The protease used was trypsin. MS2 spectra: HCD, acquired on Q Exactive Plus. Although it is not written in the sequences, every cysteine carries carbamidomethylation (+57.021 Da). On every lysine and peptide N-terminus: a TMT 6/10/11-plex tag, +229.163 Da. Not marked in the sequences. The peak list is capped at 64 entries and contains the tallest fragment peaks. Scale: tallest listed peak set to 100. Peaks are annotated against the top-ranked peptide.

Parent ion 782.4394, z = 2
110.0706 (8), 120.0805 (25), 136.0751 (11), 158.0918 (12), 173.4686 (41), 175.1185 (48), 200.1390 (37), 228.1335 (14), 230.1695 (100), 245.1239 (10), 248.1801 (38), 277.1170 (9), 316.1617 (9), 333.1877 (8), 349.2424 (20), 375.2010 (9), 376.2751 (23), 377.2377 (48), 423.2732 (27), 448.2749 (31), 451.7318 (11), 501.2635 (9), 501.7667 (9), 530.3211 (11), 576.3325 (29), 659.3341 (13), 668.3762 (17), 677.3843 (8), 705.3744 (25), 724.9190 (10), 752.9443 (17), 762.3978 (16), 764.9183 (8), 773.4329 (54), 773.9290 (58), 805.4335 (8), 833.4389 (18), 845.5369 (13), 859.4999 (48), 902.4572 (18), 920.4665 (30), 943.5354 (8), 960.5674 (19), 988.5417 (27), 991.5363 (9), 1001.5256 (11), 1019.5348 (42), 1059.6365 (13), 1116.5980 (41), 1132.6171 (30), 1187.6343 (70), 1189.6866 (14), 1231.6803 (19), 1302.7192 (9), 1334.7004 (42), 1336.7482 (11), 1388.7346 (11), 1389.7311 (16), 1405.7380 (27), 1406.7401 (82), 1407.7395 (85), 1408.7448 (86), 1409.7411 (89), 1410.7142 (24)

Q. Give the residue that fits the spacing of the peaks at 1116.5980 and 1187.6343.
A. Gap 71.0363: alanine (A), residue mass 71.0371.

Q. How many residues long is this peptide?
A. It contains 13 residues.

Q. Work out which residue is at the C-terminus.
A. Arginine (R).

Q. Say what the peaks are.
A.
intact tag	230.1695
y12+	1187.6343
parent-NH3++	773.9290
parent-H2O++	773.4329
y1+	175.1185
b1+	377.2377
y9+	859.4999
b8+	1019.5348
y11+	1116.5980
b2+	448.2749
b9+	1132.6171
b7+	920.4665
b3+	576.3325
y10+	988.5417
immonium F	120.0805
b4+	705.3744
a1+	349.2424
b10+	1231.6803
b6+	833.4389
b7-H2O+	902.4572
b5+	762.3978
y1-NH3+	158.0918
b8-H2O+	1001.5256
y2-NH3+	245.1239
y3-NH3+	316.1617
b11+	1302.7192
a8+	991.5363
a4+	677.3843
y3+	333.1877
a6+	805.4335

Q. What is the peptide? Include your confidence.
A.
  FAQEGASVIVASR: firm